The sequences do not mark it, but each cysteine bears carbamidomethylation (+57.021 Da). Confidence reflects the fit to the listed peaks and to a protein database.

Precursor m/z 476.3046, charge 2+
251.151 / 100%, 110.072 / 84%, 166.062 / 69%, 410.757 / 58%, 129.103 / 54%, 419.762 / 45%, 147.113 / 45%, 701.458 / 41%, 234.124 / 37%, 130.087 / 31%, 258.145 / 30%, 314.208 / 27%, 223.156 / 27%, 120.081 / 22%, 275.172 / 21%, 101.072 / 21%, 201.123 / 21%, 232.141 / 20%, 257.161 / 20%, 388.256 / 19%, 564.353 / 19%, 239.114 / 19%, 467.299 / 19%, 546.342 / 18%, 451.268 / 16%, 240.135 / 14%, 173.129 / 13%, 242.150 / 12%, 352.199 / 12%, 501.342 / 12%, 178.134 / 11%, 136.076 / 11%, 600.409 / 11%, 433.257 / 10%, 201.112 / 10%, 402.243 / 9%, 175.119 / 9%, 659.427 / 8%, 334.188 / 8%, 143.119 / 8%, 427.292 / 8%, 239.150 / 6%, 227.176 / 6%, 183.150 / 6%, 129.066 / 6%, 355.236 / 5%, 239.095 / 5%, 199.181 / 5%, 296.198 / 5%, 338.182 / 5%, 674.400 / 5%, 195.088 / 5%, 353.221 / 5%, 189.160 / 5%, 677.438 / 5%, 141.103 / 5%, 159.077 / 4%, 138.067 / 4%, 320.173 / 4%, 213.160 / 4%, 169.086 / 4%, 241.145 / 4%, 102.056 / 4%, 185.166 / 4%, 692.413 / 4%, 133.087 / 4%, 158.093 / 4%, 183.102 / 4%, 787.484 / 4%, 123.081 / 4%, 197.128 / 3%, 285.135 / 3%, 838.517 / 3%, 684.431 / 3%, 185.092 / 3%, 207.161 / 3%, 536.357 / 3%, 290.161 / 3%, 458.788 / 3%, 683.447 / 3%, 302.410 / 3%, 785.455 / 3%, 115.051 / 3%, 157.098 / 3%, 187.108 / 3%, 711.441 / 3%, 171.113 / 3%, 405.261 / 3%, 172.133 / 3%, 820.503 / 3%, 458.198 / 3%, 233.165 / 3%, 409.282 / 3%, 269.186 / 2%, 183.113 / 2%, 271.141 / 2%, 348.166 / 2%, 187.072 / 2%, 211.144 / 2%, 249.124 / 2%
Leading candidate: IHTVLLQK
Estimated probability: 99%
Runners-up: none found
Modifications: none
Calculated monoisotopic mass: 950.5913 Da
Precursor mass error: +3.5 ppm
Explained intensity: 70%
Backbone bonds with an ion: 7 of 7
Protein: F-box/LRR-repeat protein 18 (FBXL18, Q96ME1)
Position in protein: 69-76
Species: Homo sapiens
Observed mass: 950.595 Da
Peptide ends: one end was not made by the enzyme
Fragment ions: 147.113 (y1) | 275.172 (y2) | 388.256 (y3) | 501.342 (y4) | 600.409 (y5) | 701.458 (y6) | 838.517 (y7) | 419.762 (y7^2) | 251.151 (b2) | 352.199 (b3) | 451.268 (b4) | 564.353 (b5) | 677.438 (b6) | 129.103 (y1-H2O) | 130.087 (y1-NH3) | 257.161 (y2-H2O) | 258.145 (y2-NH3) | 683.447 (y6-H2O) | 684.431 (y6-NH3) | 820.503 (y7-H2O) | 410.757 (y7-H2O^2) | 334.188 (b3-H2O) | 433.257 (b4-H2O) | 546.342 (b5-H2O) | 659.427 (b6-H2O) | 787.484 (b7-H2O) | 223.156 (a2) | 536.357 (a5) | 467.299 (parent-H2O^2) | 173.129 (internal TV-CO) | 183.113 (internal TV-H2O) | 185.166 (internal VL-CO) | 199.181 (internal LL-CO) | 201.123 (internal TV) | 213.160 (internal VL) | 227.176 (internal LL) | 239.114 (internal HT) | 242.150 (internal LQ) | 296.198 (internal TVL-H2O) | 314.208 (internal TVL) | 320.173 (internal HTV-H2O) | 338.182 (internal HTV) | 355.236 (internal LLQ) | 427.292 (internal TVLL) | 101.072 (Imm-Q) | 110.072 (Imm-H)

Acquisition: Taxonomy: Homo sapiens. The sample: strain: U2OS; material: cells; treatment: MG132 (proteasome inhibitor); dose: 10 µM; time: 4 h; medium: DMEM with 10% fetal bovine serum; extract: diGly (K-ε-GG) antibody enrichment; fraction: pool P2. Digestion of the proteins employed trypsin. Fragmentation: HCD; instrument: Q Exactive.